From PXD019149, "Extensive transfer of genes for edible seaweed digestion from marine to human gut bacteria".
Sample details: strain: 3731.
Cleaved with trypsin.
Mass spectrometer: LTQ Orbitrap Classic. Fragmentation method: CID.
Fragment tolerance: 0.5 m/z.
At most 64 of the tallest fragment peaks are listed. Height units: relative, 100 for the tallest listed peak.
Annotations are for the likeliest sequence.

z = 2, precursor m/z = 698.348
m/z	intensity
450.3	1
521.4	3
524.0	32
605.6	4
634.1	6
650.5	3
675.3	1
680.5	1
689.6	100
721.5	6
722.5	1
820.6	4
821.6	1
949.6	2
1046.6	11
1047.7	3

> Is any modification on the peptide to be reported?
Negative.

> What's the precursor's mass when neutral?
The value is 1394.681 Da, the product of (m/z − 1.00728) and 2.

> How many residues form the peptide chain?
12 amino acid residues.

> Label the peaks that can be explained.
450.3: y3, 521.4: y4, 650.5: y5, 721.5: y6, 820.6: y7, 949.6: y8, 1046.6: y9, 524.0: y9^2+, 605.6: y10^2+, 634.1: y11^2+, 675.3: b6, 689.6: precursor-H2O^2+, 722.5: y6 13C, 821.6: y7 13C, 1047.7: y9 13C

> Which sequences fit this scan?
EGYPEVAEAFKR
Match confidence: 0.99

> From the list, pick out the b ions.
b6.

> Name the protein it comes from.
NADH peroxidase (rbr3A, A0A0P0FQ19), residues 89 to 100.

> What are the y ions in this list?
y3, y4, y5, y6, y7, y8, y9, y10 and y11.